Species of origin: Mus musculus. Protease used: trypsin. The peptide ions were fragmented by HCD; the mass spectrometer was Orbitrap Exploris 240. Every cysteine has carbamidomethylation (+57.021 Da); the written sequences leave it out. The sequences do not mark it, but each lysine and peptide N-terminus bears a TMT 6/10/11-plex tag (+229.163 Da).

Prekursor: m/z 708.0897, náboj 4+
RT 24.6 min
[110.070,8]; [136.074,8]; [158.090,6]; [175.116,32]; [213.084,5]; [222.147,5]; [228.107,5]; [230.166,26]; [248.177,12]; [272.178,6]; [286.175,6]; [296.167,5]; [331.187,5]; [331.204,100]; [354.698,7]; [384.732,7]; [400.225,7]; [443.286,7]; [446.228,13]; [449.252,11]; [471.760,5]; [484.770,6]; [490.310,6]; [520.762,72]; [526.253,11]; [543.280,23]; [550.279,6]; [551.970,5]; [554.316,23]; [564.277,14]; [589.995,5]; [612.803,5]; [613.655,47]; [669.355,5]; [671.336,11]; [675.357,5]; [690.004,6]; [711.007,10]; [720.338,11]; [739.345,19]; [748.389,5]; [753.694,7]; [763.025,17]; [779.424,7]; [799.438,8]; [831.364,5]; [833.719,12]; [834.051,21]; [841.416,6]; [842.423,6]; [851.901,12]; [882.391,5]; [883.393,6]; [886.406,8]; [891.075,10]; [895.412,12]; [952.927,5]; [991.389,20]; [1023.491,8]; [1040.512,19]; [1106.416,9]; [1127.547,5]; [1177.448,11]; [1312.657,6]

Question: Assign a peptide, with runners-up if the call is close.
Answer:
1) GRQPGAEDSPAKADCCGAPN(deam)GVR - secure

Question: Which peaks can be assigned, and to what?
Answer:
y(3) 331.204
b(8)^2+ 520.762
b(14)^3+ 613.655
y(1) 175.116
tag ion 230.166
b(3)-NH3 554.316
y(5) 543.280
b(20)^3+ 13C 834.051
y(9) 991.389
b(8) 1040.512
b(17)^3+ 739.345
b(18)^3+ 763.025
b(9)^2+ 564.277
y(4) 446.228
y(14)^2+ 851.901
y(15)^2+ 895.412
b(20)^3+ 833.719
b(16)^3+ 720.338
y(7) 671.336
y(5)-NH3 526.253
y(11) 1177.448
y(10) 1106.416
y(15)-H2O^2+ 886.406
b(8)-NH3 1023.491
b(6)-NH3 779.424
b(5)-NH3^2+ 354.698
b(2) 443.286
b(3)^2+ 286.175
y(1)-NH3 158.090
y(8) 831.364
internal PN(deam) 213.084
b(9) 1127.547
b(2)^2+ 222.147
y(16)^2+ 952.927
b(10)^2+ 612.803

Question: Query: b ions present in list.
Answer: b2, b3, b8, b9, b10, b14, b16, b17, b18 and b20.

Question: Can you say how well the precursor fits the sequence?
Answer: The calculated m/z is 708.0998, so the error is -14.2 ppm.